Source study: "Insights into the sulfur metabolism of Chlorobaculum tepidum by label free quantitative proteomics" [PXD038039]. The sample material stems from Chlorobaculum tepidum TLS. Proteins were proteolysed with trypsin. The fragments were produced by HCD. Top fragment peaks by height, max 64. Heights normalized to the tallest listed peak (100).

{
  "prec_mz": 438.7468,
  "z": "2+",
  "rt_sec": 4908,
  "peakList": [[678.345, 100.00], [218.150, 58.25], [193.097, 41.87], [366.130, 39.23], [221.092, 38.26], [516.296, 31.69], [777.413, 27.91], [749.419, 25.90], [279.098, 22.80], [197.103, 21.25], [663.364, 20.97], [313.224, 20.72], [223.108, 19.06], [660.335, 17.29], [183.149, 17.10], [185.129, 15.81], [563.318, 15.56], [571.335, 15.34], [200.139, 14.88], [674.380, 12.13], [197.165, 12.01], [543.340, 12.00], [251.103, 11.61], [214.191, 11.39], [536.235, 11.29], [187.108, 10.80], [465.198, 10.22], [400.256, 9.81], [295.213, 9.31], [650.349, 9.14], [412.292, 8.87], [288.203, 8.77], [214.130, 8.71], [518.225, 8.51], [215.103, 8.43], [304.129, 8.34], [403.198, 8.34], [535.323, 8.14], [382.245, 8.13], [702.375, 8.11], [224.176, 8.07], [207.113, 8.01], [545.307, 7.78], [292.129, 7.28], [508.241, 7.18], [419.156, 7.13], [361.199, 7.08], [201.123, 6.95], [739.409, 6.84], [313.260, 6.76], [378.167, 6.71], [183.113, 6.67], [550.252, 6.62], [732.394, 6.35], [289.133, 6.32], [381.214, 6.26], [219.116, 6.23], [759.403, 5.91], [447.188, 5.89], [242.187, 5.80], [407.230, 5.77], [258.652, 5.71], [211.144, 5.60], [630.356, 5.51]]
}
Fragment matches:
516.296 → y4
258.652 → y4++
663.364 → y5
214.130 → b2
361.199 → b3
571.335 → b5
702.375 → b6
289.133 → y2-NH3
197.103 → b2-NH3
543.340 → a5
674.380 → a6
Peptide call: GRFPIMR (confidence 0.90)
Chemical formula: C39H65N13O8S
Matched intensity: 16%
Backbone bonds with an ion: 4 of 6
Precursor neutral mass: 875.479 Da
Residues the ladder does not order: G1-R2, P4-I5